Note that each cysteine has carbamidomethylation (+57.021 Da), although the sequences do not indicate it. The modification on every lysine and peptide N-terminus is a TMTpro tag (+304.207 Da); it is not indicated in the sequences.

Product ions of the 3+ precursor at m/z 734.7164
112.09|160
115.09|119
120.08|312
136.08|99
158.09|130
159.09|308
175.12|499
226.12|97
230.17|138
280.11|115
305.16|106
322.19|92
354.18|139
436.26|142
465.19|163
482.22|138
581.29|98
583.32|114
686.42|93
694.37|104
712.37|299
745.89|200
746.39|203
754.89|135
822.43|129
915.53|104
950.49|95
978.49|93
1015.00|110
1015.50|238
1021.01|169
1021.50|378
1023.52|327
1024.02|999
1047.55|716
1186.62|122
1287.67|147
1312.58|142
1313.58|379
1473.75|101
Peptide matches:
  MFEWTRPQQLVCFR [99%]
Mods: only the fixed ones; Elemental formula: C94[13C]7H153N25[15N]2O24S2; Monoisotopic mass: 2201.1199 Da; Neutral mass: 2201.127 Da
Matched peaks:
y8 1047.55
y1 175.12
immonium F 120.08
immonium W 159.09
b3 712.37
y11 2+ iso1 746.39
y11 2+ 745.89
y3-NH3 465.19
immonium R-NH3 112.09
y10-NH3 1287.67
b1 436.26
int(PQQ) 354.18
y3 482.22
b9 2+ 754.89
y1-NH3 158.09
y6 822.43
y9-NH3 1186.62
b2 583.32
y2-NH3 305.16
y5 694.37
y11-NH3 1473.75
y4 581.29
int(PQ) 226.12
y7 950.49
y2 322.19

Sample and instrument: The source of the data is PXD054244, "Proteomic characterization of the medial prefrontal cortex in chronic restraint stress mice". The sample under study is from Mus musculus. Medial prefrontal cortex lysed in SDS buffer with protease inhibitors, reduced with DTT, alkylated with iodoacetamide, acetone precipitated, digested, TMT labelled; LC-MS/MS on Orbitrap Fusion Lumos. Sample conditions: material: medial prefrontal cortex. Proteins were proteolysed with trypsin. These spectra were measured on Orbitrap Fusion Lumos.